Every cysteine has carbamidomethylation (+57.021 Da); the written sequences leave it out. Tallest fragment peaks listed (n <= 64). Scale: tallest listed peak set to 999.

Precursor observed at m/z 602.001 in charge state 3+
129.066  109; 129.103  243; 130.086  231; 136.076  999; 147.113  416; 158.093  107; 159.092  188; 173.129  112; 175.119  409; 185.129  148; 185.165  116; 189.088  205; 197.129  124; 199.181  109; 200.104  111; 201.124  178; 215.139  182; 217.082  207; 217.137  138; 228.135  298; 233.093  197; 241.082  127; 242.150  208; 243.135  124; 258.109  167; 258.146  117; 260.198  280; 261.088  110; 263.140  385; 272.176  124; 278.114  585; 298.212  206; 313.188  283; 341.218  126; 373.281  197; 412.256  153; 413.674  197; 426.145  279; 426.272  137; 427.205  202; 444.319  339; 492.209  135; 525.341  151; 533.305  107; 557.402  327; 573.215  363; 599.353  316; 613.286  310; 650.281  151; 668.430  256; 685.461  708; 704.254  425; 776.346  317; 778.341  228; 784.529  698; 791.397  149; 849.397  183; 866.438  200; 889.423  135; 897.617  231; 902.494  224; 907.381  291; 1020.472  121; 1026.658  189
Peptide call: YNVDSAQELVQLALIK
Confidence in the match: almost certain, 99%
Other possibilities: nothing close
Mods: none
Molecular formula: C81H134N20O26
Monoisotopic mass: 1802.9778 Da
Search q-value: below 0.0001
Order taken from the database: Y1-N2, V3-D4, S5-A6
Interpreted peaks: 129.10 -> y1-H2O; 130.09 -> y1-NH3; 136.08 -> immonium Y; 147.11 -> y1; 185.13 -> LA internal; 200.10 -> AQ internal; 215.14 -> EL-CO internal; 228.14 -> VQ internal; 242.15 -> QL internal; 243.14 -> EL internal; 258.11 -> QE internal; 260.20 -> y2; 261.09 -> b2-NH3; 278.11 -> b2; 298.21 -> LAL internal; 313.19 -> QLA internal; 341.22 -> LVQ internal; 373.28 -> y3; 412.26 -> VQLA internal; 426.27 -> QLAL internal; 444.32 -> y4; 492.21 -> b4; 557.40 -> y5; 650.28 -> b6; 668.43 -> y6-NH3; 685.46 -> y6; 778.34 -> b7; 784.53 -> y7; 897.62 -> y8; 902.49 -> prec^2+; 907.38 -> b8; 1020.47 -> b9; 1026.66 -> y9

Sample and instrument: The enzyme used for digestion was trypsin. The peptide ions were fragmented by HCD.